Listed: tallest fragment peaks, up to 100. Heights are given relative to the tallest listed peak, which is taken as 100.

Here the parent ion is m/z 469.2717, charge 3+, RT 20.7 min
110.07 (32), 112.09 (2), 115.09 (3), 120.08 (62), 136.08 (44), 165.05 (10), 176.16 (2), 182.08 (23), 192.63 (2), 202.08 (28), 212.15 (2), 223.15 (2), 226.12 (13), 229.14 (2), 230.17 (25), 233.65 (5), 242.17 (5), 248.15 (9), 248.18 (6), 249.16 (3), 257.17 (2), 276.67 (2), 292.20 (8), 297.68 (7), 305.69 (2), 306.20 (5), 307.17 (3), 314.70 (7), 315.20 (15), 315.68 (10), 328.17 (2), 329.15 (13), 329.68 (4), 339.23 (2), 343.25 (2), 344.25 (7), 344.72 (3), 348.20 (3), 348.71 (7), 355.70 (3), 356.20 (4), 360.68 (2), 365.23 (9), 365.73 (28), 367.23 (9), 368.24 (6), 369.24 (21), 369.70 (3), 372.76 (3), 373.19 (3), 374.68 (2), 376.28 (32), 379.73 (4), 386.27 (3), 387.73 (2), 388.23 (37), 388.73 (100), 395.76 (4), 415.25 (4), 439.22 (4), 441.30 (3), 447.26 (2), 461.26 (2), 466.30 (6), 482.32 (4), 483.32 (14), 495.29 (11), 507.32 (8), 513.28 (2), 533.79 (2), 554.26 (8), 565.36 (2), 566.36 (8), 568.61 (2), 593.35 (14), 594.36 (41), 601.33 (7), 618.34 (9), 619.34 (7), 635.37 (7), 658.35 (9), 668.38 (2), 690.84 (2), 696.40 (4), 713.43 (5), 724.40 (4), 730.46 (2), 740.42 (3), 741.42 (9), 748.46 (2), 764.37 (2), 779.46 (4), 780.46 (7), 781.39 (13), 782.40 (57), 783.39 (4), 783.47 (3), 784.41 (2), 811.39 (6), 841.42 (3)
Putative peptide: [TMT6plex]-HQYIQMK[TMT6plex] (more likely than not, 70%); alternatively anything else (less likely, 30%)
Identified fragments: 110.07 -> imm(H), 136.08 -> imm(Y), 230.17 -> cleaved tag, 248.15 -> b2++, 329.68 -> b3++, 339.23 -> a1, 367.23 -> b1, 376.28 -> y1, 495.29 -> b2, 507.32 -> y2, 618.34 -> y3-NH3, 635.37 -> y3, 658.35 -> b3, 748.46 -> y4

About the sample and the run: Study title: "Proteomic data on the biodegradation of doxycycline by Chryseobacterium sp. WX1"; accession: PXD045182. Organism: Chryseobacterium sp. P567. Conditions of this sample: strain: WX1; material: cells; time: 24 h; medium: doxycycline degradation medium. Peptides were produced with trypsin as the protease. The mass spectrometer used was Orbitrap Exploris 480, with HCD as the fragmentation method.